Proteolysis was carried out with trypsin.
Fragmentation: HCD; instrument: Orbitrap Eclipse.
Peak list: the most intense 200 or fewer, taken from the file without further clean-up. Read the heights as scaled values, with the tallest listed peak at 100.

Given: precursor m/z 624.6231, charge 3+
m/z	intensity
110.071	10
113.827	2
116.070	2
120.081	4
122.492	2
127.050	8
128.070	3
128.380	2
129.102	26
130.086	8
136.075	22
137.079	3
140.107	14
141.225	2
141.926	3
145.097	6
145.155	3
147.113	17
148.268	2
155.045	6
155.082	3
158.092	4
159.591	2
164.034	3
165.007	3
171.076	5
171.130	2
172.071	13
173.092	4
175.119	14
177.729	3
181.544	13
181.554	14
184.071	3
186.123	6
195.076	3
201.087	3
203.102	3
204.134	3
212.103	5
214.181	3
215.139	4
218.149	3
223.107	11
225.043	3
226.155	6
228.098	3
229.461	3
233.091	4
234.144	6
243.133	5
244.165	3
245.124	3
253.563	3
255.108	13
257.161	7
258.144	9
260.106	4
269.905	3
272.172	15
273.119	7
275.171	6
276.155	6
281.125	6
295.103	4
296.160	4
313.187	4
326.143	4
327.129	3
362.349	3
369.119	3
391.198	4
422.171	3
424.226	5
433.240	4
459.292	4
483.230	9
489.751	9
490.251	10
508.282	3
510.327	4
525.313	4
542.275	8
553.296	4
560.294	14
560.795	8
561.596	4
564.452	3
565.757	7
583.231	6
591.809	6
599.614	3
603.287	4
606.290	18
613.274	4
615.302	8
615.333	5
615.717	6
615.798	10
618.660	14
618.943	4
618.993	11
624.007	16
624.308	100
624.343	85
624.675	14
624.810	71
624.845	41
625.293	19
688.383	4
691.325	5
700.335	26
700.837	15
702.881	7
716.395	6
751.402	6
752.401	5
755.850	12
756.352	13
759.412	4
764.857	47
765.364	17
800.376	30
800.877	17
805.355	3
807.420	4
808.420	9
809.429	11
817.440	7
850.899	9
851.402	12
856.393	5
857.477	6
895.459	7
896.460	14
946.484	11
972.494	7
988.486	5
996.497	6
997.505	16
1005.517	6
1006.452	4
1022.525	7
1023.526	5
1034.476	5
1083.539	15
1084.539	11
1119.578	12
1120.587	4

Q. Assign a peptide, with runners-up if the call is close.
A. GNTAEGC(+57.02)VHETQEK(+56.03)QK
Confidence in the match: 90%

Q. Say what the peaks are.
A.
- 147.113: y1 +K
- 275.171: y2 +Q
- 459.292: y3 +K(+56.03)
- 716.395: y5 +QE
- 817.440: y6 +T
- 946.484: y7 +E
- 1083.539: y8 +H
- 542.275: y8++
- 591.809: y9++ +V
- 700.335: y11++ +GC(+57.02)
- 764.857: y12++ +E
- 800.376: y13++ +A
- 850.899: y14++ +T
- 172.071: b2 +GN
- 273.119: b3 +T
- 129.102: y1-H2O
- 130.086: y1-NH3
- 257.161: y2-H2O
- 258.144: y2-NH3
- 691.325: y11-H2O++
- 755.850: y12-H2O++
- 155.045: b2-NH3
- 255.108: b3-H2O
- 326.143: b4-H2O
- 327.129: b4-NH3
- 245.124: a3
- 618.943: precursor-NH3+++
- 110.071: immonium H
- 700.837: y11++ iso1
- 756.352: y12-H2O++ iso1
- 765.364: y12++ iso1
- 800.877: y13++ iso1
- 851.402: y14++ iso1
- 1084.539: y8 iso1